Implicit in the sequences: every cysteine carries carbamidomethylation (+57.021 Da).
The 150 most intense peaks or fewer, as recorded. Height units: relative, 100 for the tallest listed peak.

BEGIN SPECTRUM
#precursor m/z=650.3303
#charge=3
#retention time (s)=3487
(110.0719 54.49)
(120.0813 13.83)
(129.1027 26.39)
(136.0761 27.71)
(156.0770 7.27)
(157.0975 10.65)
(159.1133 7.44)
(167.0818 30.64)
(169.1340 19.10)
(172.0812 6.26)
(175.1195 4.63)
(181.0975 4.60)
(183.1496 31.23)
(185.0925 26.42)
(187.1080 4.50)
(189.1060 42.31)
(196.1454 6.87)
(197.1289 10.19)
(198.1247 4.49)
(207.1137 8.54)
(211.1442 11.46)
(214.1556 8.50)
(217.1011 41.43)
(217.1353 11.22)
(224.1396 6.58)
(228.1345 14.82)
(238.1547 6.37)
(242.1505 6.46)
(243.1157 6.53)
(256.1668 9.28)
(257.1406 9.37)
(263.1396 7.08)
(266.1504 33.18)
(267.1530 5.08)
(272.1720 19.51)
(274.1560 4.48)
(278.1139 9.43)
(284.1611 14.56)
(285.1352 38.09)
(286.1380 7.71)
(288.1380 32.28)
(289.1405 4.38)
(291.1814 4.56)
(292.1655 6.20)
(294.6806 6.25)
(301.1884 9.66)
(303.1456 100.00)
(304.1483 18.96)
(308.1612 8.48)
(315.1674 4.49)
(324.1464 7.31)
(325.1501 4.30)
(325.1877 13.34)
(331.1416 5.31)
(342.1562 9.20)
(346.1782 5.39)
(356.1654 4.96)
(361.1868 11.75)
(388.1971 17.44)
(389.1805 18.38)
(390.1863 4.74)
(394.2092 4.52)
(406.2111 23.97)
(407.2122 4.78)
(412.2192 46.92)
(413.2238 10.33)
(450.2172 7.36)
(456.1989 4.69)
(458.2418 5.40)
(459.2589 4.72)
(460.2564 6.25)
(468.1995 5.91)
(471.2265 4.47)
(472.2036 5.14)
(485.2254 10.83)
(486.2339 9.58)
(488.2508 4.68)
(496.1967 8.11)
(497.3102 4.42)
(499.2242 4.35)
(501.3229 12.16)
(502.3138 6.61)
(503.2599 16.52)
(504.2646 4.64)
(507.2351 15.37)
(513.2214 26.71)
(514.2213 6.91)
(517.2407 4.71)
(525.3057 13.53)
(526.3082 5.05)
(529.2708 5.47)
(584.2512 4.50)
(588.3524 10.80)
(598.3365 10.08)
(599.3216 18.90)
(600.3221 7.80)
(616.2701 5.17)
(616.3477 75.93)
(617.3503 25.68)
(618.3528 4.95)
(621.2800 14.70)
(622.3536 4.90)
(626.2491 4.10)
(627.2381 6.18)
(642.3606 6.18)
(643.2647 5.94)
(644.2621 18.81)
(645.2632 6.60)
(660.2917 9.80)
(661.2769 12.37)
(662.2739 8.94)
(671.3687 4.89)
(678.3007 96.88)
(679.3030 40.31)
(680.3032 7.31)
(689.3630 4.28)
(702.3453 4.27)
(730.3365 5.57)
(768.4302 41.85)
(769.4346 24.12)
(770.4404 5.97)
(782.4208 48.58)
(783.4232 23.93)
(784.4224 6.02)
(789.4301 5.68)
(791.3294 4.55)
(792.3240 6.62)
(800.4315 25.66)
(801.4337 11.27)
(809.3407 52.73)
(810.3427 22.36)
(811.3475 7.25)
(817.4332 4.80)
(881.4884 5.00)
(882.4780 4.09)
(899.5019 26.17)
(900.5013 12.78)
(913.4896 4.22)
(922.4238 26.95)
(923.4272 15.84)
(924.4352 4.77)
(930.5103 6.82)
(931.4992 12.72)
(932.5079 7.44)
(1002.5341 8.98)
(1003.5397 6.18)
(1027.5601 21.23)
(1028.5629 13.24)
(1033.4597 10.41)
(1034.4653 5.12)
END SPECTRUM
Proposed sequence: KYNPIPSVQLMGNGFHF
Certainty: almost certain
Molecular formula: C91H133N23O23S
Error: +1.3 ppm
Bonds covered: 13 of 16
Order not shown by the fragments: K1-Y2, P6-S7, H16-F17
Ion assignments: 110.0719 imm H, 120.0813 imm F, 136.0761 imm Y, 157.0975 internal PS-CO, 159.1133 internal SV-CO, 167.0818 internal PS-H2O, 183.1496 internal PI-CO, 185.0925 internal PS, 187.1080 internal SV, 211.1442 internal PI, 214.1556 internal QL-CO, 228.1345 internal VQ, 242.1505 internal QL, 266.1504 internal PSV-H2O, 267.1530 internal PSV-H2O isotope, 274.1560 b2-H2O, 278.1139 internal YN, 284.1611 internal PSV, 285.1352 y2-H2O, 286.1380 y2-H2O isotope, 292.1655 b2, 303.1456 y2, 304.1483 y2 isotope, 315.1674 internal SVQ, 325.1877 internal NPI, 331.1416 y6-NH3++, 342.1562 internal GFH, 388.1971 b3-H2O, 389.1805 b3-NH3, 390.1863 b3-NH3 isotope, 406.2111 b3, 407.2122 b3 isotope, 412.2192 internal PSVQ, 413.2238 internal PSVQ isotope, 450.2172 y3, 456.1989 internal NGFH, 488.2508 internal YNPI, 503.2599 b4, 504.2646 b4 isotope, 507.2351 y4, 525.3057 internal PSVQL, 526.3082 internal PSVQL isotope, 588.3524 a5, 598.3365 b5-H2O, 599.3216 b5-NH3, 600.3221 b5-NH3 isotope, 616.3477 b5, 617.3503 b5 isotope, 618.3528 b5 2nd isotope, 621.2800 y5, 622.3536 internal PIPSVQ, 661.2769 y6-NH3, 678.3007 y6, 679.3030 y6 isotope, 680.3032 y6 2nd isotope, 782.4208 b7-H2O, 783.4232 b7-H2O isotope, 784.4224 b7-H2O 2nd isotope, 792.3240 y7-NH3, 800.4315 b7, 801.4337 b7 isotope, 809.3407 y7, 810.3427 y7 isotope, 811.3475 y7 2nd isotope, 881.4884 b8-H2O, 882.4780 b8-NH3, 899.5019 b8, 900.5013 b8 isotope, 922.4238 y8, 923.4272 y8 isotope, 924.4352 y8 2nd isotope, 1027.5601 b9, 1028.5629 b9 isotope, 1033.4597 y9-NH3, 1034.4653 y9-NH3 isotope

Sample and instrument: This sample is of Homo sapiens origin. Ion dissociation was performed by HCD.